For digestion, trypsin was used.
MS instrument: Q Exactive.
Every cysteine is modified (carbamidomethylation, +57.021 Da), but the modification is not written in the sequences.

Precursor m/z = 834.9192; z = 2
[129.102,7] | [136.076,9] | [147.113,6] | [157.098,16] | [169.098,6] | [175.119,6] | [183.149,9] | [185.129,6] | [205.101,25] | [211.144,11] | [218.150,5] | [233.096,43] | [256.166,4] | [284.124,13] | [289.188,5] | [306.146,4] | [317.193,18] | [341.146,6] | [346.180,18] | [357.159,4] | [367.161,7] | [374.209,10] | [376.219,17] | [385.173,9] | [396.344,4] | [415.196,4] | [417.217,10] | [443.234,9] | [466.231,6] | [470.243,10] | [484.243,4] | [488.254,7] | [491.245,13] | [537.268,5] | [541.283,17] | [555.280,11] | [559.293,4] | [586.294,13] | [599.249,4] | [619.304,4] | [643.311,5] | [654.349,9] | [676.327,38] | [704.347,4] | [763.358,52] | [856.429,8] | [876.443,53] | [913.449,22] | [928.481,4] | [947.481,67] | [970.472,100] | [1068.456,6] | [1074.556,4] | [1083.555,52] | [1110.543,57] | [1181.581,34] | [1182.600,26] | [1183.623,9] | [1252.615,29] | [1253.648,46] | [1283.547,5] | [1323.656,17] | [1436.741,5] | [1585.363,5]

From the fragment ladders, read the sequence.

The uncharged mass of the precursor at m/z 834.9192 (2+) is 1667.824 Da.

y series from the C-terminal end, starting value H2O + H+ (19.018):
y1 147.113: +128.095 = K
y2 218.150: +71.037 = A
y3 289.188: +71.038 = A
y4 376.219: +87.031 = S
y5 491.245: +115.026 = D
y6 619.304: +128.059 = Q
y7 676.327: +57.023 = G
y8 763.358: +87.031 = S
y9 876.443: +113.085 = L/I
y10 947.481: +71.038 = A
y11 1110.543: +163.062 = Y
y12 1181.581: +71.038 = A
y13 1252.615: +71.034 = A
y14 1323.656: +71.041 = A
y15 1436.741: +113.085 = L/I
Gap between the last y ion and the whole peptide (MH+): 232.09 = a mass that would fit M + T

b fragments, read from the N-terminus, starting with one proton (1.007):
b2 233.096: +232.089 = a mass that would fit M + T
b3 346.180: +113.084 = L/I
b4 417.217: +71.037 = A
b5 488.254: +71.037 = A
b6 559.293: +71.039 = A

The steps fix [232.089 Da]LAAAYALSGQDSAAK, where a mass stands for residues that they leave open. I and L are not distinguished.

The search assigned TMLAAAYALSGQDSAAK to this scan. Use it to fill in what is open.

232.089 = TM (calculated 232.088)
The whole peptide comes to 1667.819 Da, against 1667.824 measured.

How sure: 0.99
Annotation: y1-H2O 129.102; Y immonium 136.076; y1 147.113; internal LA 185.129; a2 205.101; y2 218.150; b2 233.096; internal LAA 256.166; y3 289.188; internal AAY 306.146; b3 346.180; y4 376.219; b4 417.217; b5-H2O 470.243; b5 488.254; y5 491.245; b6-H2O 541.283; b6 559.293; y6 619.304; y7 676.327; b7-H2O 704.347; y8 763.358; y9 876.443; y10 947.481; y11 1110.543; y12 1181.581; y13 1252.615; y14 1323.656; y15 1436.741